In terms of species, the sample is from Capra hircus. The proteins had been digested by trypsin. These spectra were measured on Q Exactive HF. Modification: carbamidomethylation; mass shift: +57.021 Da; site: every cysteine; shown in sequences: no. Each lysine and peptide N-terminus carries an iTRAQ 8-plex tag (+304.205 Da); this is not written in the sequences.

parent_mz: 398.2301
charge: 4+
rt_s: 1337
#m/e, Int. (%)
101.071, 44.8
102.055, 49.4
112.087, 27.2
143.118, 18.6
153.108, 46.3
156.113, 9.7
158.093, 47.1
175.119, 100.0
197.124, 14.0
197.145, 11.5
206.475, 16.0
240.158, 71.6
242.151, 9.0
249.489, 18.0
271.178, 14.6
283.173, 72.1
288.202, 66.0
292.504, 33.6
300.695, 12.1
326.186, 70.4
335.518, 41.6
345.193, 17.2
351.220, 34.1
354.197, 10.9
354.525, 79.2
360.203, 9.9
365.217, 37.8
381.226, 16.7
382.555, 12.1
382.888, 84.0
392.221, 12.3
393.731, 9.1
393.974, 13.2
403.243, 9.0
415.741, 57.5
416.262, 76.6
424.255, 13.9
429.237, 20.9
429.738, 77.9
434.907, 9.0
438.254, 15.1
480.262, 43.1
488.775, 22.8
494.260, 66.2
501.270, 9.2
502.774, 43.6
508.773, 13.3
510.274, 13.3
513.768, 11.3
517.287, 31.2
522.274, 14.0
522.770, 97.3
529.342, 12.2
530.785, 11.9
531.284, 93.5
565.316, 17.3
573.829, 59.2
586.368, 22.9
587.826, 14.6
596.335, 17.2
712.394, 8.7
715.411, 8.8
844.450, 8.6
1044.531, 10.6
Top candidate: RREEEGIQLR - fair, 65% / RREEEGLQLR - speculative, 35%
Neutral mass: 1588.891 Da
Fragment assignments for the first candidate:
- imm Q, 101.071
- imm E, 102.055
- imm R-NH3, 112.087
- y1-NH3, 158.093
- y1, 175.119
- b2+++, 206.475
- int(IQ), 242.151
- b3+++, 249.489
- y2-NH3, 271.178
- y2, 288.202
- b4+++, 292.504
- b2-NH3++, 300.695
- b5+++, 335.518
- b6+++, 354.525
- b3-NH3++, 365.217
- b7+++, 392.221
- precursor-H2O++++, 393.731
- precursor-NH3++++, 393.974
- y3, 416.262
- b4-NH3++, 429.738
- b8+++, 434.907
- b4++, 438.254
- b5-NH3++, 494.260
- b5++, 502.774
- b6-H2O++, 522.274
- b6-NH3++, 522.770
- y4, 529.342
- b6++, 531.284
- y5, 586.368
- b7++, 587.826
- y6, 715.411
- y7, 844.450
- b6-NH3, 1044.531